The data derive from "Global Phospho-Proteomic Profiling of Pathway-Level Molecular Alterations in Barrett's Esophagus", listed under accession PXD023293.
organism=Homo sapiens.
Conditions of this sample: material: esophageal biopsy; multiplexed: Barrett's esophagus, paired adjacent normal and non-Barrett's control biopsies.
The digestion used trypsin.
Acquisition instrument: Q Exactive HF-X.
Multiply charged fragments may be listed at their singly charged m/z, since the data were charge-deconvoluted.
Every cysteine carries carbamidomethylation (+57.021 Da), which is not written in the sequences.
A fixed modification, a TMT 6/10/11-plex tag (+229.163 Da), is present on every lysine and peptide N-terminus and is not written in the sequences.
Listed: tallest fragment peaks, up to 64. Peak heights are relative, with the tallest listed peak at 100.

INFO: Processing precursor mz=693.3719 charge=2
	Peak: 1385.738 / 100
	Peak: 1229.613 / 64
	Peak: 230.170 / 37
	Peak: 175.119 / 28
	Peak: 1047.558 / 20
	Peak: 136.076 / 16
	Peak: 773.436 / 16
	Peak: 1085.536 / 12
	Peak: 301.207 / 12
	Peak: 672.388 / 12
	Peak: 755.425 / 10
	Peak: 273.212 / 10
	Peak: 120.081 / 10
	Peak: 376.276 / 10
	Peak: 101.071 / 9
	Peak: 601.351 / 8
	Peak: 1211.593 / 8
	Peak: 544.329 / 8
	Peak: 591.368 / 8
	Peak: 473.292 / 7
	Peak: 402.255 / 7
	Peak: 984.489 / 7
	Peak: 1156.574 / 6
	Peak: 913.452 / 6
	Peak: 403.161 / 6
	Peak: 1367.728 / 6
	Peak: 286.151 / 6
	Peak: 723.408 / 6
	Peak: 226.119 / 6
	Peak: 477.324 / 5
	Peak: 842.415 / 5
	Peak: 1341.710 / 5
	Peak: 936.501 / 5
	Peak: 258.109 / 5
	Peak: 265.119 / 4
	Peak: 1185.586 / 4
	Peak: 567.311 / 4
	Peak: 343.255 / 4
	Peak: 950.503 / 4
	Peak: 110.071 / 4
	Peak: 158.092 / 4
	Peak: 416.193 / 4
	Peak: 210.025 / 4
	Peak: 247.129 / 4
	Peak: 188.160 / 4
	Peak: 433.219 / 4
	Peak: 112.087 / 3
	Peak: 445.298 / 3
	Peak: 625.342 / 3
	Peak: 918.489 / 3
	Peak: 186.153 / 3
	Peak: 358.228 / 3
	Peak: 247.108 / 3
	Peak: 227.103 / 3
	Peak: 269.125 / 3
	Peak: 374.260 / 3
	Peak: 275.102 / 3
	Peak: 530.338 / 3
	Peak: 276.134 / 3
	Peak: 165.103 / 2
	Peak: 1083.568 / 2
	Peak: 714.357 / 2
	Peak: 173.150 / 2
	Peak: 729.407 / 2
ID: ATAAGATYFQR
Chance of being right: 99%
Error: -0.7 ppm | Share of listed intensity explained: 61% | Cleavages seen: 10 of 10 | Protein match: Transmembrane protein 254 (TMEM254, Q8TBM7) | Neutral mass: 1384.729 Da | Stretches of unproven order: none
Fragment annotation:
	Peak: 1385.738 / 100 prec
	Peak: 1229.613 / 64 n/a
	Peak: 230.170 / 37 whole tag
	Peak: 175.119 / 28 y1
	Peak: 1047.558 / 20 n/a
	Peak: 136.076 / 16 imm Y
	Peak: 773.436 / 16 b7
	Peak: 1085.536 / 12 y10
	Peak: 301.207 / 12 b1
	Peak: 672.388 / 12 b6
	Peak: 755.425 / 10 b7-H2O
	Peak: 273.212 / 10 a1
	Peak: 120.081 / 10 imm F
	Peak: 376.276 / 10 n/a
	Peak: 101.071 / 9 imm Q
	Peak: 601.351 / 8 b5
	Peak: 1211.593 / 8 n/a
	Peak: 544.329 / 8 b4
	Peak: 591.368 / 8 n/a
	Peak: 473.292 / 7 b3
	Peak: 402.255 / 7 b2
	Peak: 984.489 / 7 y9
	Peak: 1156.574 / 6 n/a
	Peak: 913.452 / 6 y8
	Peak: 403.161 / 6 n/a
	Peak: 1367.728 / 6 n/a
	Peak: 286.151 / 6 y2-NH3
	Peak: 723.408 / 6 n/a
	Peak: 226.119 / 6 n/a
	Peak: 477.324 / 5 n/a
	Peak: 842.415 / 5 y7
	Peak: 1341.710 / 5 n/a
	Peak: 936.501 / 5 b8
	Peak: 258.109 / 5 n/a
	Peak: 265.119 / 4 n/a
	Peak: 1185.586 / 4 n/a
	Peak: 567.311 / 4 n/a
	Peak: 343.255 / 4 n/a
	Peak: 950.503 / 4 n/a
	Peak: 110.071 / 4 n/a
	Peak: 158.092 / 4 y1-NH3
	Peak: 416.193 / 4 n/a
	Peak: 210.025 / 4 n/a
	Peak: 247.129 / 4 n/a
	Peak: 188.160 / 4 n/a
	Peak: 433.219 / 4 y3-NH3
	Peak: 112.087 / 3 imm R-NH3
	Peak: 445.298 / 3 a3
	Peak: 625.342 / 3 n/a
	Peak: 918.489 / 3 b8-H2O
	Peak: 186.153 / 3 n/a
	Peak: 358.228 / 3 n/a
	Peak: 247.108 / 3 n/a
	Peak: 227.103 / 3 n/a
	Peak: 269.125 / 3 n/a
	Peak: 374.260 / 3 a2
	Peak: 275.102 / 3 n/a
	Peak: 530.338 / 3 n/a
	Peak: 276.134 / 3 n/a
	Peak: 165.103 / 2 n/a
	Peak: 1083.568 / 2 b9
	Peak: 714.357 / 2 y5
	Peak: 173.150 / 2 n/a
	Peak: 729.407 / 2 n/a